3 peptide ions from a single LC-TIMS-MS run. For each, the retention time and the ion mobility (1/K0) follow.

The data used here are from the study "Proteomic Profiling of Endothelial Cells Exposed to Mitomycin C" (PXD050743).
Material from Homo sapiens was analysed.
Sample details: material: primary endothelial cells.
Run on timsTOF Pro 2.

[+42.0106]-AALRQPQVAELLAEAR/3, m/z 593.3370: 52.5 min, 1/K0 0.892
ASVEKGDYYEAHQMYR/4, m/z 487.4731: 13.3 min, 1/K0 0.815
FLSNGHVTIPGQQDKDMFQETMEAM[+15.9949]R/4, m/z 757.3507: 38.1 min, 1/K0 1.002